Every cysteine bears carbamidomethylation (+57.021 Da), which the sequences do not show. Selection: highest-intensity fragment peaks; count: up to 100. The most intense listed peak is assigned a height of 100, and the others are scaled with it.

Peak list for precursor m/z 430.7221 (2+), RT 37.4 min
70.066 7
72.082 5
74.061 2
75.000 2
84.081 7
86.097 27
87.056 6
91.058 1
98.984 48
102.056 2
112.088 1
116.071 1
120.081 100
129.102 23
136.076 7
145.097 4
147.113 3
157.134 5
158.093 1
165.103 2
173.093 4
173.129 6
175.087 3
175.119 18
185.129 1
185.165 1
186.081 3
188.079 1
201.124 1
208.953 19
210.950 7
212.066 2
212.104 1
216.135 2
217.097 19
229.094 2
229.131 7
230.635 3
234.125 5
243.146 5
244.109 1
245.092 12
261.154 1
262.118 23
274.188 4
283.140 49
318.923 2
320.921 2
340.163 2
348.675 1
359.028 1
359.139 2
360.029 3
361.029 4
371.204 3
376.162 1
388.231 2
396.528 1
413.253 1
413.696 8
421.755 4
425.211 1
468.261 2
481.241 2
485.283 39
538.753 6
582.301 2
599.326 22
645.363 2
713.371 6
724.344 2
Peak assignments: 70.066 imm. P, 72.082 imm. V, 87.056 imm. N, 112.088 imm. R-NH3, 120.081 imm. F, 158.093 y1-NH3, 175.119 y1, 212.104 NP internal, 229.094 NN internal, 234.125 a2, 243.146 y4^2, 244.109 b2-H2O, 245.092 b2-NH3, 262.118 b2, 274.188 y2, 348.675 y6-NH3^2, 359.139 b3-NH3, 371.204 y3-NH3, 376.162 b3, 388.231 y3, 468.261 y4-NH3, 485.283 y4, 582.301 y5-NH3, 599.326 y5, 713.371 y6
Best match: FNNPNVR
Certainty: 0.99
Competing matches: -
PTMs: none | Calculated mass: 859.4300 Da | Share of listed intensity explained: 47% | Backbone bonds with an ion: 6 of 6 | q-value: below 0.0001 | Protein's organism: Pseudomonas aeruginosa | Stretches of unproven order: none

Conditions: Derived from Pseudomonas aeruginosa PAO1. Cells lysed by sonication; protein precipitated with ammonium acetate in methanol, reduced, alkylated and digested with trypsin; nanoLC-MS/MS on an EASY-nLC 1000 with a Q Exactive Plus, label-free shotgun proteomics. Protease: trypsin.